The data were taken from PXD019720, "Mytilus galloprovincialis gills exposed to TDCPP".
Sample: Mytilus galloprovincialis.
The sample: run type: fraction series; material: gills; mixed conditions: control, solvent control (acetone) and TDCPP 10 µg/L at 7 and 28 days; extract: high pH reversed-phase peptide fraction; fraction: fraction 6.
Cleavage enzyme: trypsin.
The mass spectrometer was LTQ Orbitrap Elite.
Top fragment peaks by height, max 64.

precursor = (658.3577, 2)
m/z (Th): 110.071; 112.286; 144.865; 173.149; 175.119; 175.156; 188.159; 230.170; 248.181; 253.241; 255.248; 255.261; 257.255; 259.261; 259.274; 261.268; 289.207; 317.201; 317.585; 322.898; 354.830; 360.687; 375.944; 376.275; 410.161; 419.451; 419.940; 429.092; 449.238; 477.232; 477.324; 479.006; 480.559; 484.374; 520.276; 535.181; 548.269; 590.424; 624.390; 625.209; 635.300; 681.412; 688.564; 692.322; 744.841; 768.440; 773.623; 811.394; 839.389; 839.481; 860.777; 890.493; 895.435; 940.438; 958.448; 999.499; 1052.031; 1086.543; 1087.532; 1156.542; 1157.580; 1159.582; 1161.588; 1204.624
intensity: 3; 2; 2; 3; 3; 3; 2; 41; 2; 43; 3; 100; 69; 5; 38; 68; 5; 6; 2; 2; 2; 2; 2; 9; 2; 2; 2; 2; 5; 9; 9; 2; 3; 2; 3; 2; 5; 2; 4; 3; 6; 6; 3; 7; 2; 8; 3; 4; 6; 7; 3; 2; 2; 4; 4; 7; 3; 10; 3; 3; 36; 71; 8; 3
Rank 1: [+229.1629]-SC[+57.0215]ASGFTK[+229.1629]
Certainty: secure, 99%
Modified residues: a TMT 6/10/11-plex tag on the N-terminus, carbamidomethylation on C2 and a TMT 6/10/11-plex tag on K8 | Formula: C51[13C]8H96N12[15N]2O17S | Calculated monoisotopic mass: 1314.7008 Da | Share of listed intensity explained: 21% | Bonds covered: 7 of 7 | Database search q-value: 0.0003 | Observed mass: 1314.701 Da
Marked peaks: 230.170 [intact tag], 289.207 [a1], 317.201 [b1], 376.275 [y1], 449.238 [a2], 477.232 [b2], 477.324 [y2], 520.276 [a3], 548.269 [b3], 624.390 [y3], 635.300 [b4], 681.412 [y4], 692.322 [b5], 768.440 [y5], 811.394 [a6], 839.389 [b6], 839.481 [y6], 940.438 [b7]